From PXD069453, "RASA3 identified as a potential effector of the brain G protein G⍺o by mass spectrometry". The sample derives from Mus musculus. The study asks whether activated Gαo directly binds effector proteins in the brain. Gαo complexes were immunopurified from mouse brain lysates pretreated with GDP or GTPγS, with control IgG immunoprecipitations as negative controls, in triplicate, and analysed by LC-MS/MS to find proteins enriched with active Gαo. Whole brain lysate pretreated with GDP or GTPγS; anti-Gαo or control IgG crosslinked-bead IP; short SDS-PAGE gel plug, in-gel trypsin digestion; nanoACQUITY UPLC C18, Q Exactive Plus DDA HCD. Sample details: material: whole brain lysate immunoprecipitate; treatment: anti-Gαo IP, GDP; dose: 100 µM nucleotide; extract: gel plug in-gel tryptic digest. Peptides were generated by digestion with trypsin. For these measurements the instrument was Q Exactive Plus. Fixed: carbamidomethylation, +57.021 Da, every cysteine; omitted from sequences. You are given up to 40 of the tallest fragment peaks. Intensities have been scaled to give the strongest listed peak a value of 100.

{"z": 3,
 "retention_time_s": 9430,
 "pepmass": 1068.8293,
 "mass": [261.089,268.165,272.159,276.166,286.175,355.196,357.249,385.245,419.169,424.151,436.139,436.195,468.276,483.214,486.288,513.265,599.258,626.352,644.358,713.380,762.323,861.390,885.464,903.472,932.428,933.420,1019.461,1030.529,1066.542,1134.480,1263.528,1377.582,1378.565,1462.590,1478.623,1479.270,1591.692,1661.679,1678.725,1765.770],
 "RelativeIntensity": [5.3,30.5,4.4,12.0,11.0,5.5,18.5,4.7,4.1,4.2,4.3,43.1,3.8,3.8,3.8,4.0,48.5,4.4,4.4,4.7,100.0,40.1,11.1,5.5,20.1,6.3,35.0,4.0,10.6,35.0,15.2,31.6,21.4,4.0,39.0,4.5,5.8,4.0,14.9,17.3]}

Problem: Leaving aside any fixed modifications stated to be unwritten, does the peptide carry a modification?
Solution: No, none.

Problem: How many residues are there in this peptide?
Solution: Its length is 29 residues.

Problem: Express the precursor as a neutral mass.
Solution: 3203.466 Da, i.e. (m/z − 1.00728) × 3.

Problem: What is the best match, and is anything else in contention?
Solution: LTAVTSASTAYMELSSLTNEDSAVYYCTR
Confidence: firm, 99%
Close rivals: -

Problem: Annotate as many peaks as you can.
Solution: 261.09 is int. ME, 268.17 is b3-H2O, 272.16 is int. TAV, 276.17 is y2, 286.18 is b3, 357.25 is a4, 385.25 is b4, 419.17 is y3-NH3, 424.15 is int. YME, 436.20 is y3, 468.28 is b5-H2O, 486.29 is b5, 599.26 is y4, 626.35 is b7-H2O, 644.36 is b7, 713.38 is b8-H2O, 762.32 is y5, 861.39 is y6, 885.46 is b10-H2O, 903.47 is b10, 932.43 is y7, 1019.46 is y8, 1066.54 is b11, 1134.48 is y9, 1263.53 is y10, 1377.58 is y11, 1478.62 is y12, 1591.69 is y13, 1661.68 is y14-NH3, 1678.73 is y14, 1765.77 is y15

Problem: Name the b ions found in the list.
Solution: b3, b4, b5, b7, b10 and b11.